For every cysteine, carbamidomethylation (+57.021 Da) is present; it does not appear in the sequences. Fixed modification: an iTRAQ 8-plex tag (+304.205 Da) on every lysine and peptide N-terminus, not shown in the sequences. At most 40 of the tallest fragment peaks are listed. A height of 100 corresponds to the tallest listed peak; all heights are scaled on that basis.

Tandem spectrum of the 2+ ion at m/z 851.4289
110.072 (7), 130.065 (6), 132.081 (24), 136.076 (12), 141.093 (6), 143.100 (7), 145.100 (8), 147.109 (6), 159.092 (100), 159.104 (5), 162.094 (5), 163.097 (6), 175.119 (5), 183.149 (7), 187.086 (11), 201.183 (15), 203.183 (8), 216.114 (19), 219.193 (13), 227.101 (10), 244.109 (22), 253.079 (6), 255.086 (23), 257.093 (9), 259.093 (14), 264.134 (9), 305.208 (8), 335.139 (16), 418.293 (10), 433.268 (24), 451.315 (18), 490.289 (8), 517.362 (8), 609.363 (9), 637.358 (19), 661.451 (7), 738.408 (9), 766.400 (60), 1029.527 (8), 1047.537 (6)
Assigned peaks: 433.268 -> b_1 +Q; 490.289 -> b_2 +G; 637.358 -> b_3 +F; 766.400 -> b_4 +E; 1047.537 -> b_7 +PPS; 1029.527 -> b_7-H2O; 609.363 -> a_3; 738.408 -> a_4; 216.114 -> int(GW-CO); 227.101 -> int(EP); 244.109 -> int(GW); 159.092 -> immonium W; 305.208 -> cleaved tag
Suggested sequence: QGFEPPSFVGWF (confidence 65%) or none of these (confidence 35%)

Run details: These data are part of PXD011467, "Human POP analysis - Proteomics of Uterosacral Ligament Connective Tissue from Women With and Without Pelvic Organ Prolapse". Sampled organism(s): Homo sapiens. The sample: material: uterosacral ligament connective tissue. The digest was prepared with trypsin. Tandem mass spectra were obtained on Q Exactive.